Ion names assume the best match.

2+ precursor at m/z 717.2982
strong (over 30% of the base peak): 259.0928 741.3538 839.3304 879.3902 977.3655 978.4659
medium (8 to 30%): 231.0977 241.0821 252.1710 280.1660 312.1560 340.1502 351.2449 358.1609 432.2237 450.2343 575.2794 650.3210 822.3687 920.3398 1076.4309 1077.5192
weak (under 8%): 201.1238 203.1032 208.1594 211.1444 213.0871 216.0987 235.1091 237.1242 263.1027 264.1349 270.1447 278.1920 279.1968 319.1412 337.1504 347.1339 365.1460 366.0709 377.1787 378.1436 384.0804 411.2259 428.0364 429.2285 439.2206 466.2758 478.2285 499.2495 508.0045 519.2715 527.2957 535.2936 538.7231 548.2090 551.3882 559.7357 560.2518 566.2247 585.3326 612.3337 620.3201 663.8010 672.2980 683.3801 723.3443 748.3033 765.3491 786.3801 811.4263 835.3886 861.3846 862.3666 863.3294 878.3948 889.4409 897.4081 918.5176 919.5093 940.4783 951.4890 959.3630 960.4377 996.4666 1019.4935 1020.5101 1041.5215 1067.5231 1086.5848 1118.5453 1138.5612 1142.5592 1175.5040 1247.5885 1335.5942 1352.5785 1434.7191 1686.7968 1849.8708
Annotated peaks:
y3 351.2449
y4 466.2758
y6 748.3033
y7 863.3294
y8 920.3398
y9 977.3655
y10 1076.4309
y10++ 538.7231
y11 1175.5040
b2 259.0928
b3 358.1609
y5-H3PO4 535.2936
y6-H3PO4 650.3210
y7-H3PO4 765.3491
y8-H3PO4 822.3687
y9-H3PO4 879.3902
y9-H2O 959.3630
y10-H3PO4 978.4659
y11-H3PO4 1077.5192
b2-H2O 241.0821
b3-H2O 340.1502
b4-H2O 439.2206
a2 231.0977
Shortlist: {"EEVVGGDDS(+79.97)DGLR(+6.02)": "99%"}
Elemental formula: C47[13C]6H87N16O28P; Mass error: +0.3 ppm; Intensity explained: 50%; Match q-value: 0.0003; Precursor neutral mass: 1432.582 Da; Order not shown by the fragments: D8-S9, G11-R13

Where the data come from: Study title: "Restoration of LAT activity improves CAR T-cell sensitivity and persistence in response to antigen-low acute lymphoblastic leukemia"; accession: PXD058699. The specimen is from Homo sapiens. Proteins were cut into peptides with trypsin. Spectra were acquired on Q Exactive HF-X. Multiply charged fragments may be listed at their singly charged m/z, since the data were charge-deconvoluted.